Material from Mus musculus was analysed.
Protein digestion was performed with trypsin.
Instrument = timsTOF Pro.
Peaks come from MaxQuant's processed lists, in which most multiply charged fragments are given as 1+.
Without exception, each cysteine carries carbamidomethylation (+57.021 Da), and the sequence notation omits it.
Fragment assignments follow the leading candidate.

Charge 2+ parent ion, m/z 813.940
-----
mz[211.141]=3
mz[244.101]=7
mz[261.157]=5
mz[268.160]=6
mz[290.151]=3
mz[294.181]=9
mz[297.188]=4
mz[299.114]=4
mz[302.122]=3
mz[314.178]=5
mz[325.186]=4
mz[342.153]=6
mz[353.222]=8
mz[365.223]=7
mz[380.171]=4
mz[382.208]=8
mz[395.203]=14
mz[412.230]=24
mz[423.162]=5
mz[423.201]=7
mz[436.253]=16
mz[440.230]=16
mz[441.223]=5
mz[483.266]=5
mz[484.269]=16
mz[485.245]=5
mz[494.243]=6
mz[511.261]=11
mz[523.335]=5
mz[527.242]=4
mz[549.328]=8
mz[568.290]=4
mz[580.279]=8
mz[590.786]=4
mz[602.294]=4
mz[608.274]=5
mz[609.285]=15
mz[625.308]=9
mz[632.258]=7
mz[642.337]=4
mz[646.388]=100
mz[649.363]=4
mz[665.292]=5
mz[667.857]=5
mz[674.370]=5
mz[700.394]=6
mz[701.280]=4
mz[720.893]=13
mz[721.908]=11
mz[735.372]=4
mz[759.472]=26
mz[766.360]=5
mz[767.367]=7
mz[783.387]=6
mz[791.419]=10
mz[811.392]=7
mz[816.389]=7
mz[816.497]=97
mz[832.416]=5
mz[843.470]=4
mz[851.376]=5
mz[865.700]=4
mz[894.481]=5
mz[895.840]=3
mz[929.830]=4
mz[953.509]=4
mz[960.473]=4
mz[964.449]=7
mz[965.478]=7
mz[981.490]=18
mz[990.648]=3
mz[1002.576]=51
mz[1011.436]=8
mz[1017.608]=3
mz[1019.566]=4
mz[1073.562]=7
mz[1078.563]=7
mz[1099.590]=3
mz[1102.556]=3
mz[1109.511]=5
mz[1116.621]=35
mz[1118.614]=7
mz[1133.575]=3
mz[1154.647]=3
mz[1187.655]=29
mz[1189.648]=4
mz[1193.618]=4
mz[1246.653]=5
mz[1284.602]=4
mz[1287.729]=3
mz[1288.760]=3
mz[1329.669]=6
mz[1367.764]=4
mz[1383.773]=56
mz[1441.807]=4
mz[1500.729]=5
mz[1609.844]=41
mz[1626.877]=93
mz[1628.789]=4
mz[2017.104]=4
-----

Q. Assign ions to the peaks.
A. 290.151 -> internal AAF, 294.181 -> y2, 325.186 -> internal GPVA, 365.223 -> y3, 382.208 -> internal PVAN, 412.230 -> a4, 436.253 -> y4, 440.230 -> b4, 511.261 -> b5, 568.290 -> internal PVANW, 608.274 -> b6-NH3, 625.308 -> b6, 646.388 -> y6, 720.893 -> y14^2+, 759.472 -> y7, 783.387 -> a7, 811.392 -> b7, 816.497 -> y8, 851.376 -> b8-NH3, 964.449 -> b9-NH3, 981.490 -> b9, 1002.576 -> y9, 1078.563 -> b10, 1099.590 -> y10-NH3, 1116.621 -> y10, 1187.655 -> y11, 1383.773 -> y13, 1626.877 -> precursor

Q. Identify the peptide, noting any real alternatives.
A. WGPVANWGLPLAAFK
P(correct): 99%